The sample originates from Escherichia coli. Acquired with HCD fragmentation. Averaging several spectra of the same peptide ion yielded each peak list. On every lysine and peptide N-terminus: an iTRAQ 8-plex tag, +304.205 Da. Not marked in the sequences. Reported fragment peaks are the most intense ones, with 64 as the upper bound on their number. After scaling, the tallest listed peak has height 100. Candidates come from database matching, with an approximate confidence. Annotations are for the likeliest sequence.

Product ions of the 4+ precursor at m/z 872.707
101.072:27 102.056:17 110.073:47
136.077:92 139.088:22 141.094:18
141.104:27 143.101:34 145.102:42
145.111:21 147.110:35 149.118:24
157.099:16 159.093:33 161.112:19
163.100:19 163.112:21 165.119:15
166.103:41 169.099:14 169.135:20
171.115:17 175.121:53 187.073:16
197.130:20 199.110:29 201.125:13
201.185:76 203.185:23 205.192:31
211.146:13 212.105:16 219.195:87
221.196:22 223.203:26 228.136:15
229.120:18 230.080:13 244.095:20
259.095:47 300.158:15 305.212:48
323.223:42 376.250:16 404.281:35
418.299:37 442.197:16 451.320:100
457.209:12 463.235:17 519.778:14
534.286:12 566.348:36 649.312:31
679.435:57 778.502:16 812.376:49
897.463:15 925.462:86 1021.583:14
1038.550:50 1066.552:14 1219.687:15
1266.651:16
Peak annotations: {"immonium Q": 101.072, "immonium E": 102.056, "immonium Y": 136.077, "internal LDA": 300.158, "tag ion": 305.212, "internal PTNE": 442.197, "y1": 451.320, "internal VN(deam)NQ": 457.209, "b2": 534.286, "y2": 566.348, "b3": 649.312, "y3": 679.435, "y4": 778.502, "b4": 812.376, "a5": 897.463, "b5": 925.462, "y6": 1021.583, "b6": 1038.550, "y8": 1219.687, "b8": 1266.651}
Candidate peptides: {"NDDYLILDAVN(deam)NQVYVNPTNEVIDK": 0.45, "NDDYLILDAVNN(deam)QVYVNPTNEVIDK": 0.35, "NDDYLILDAVNNQVYVN(deam)PTNEVIDK": 0.15}
The doubt is over which residue is modified.
Taxon: Escherichia coli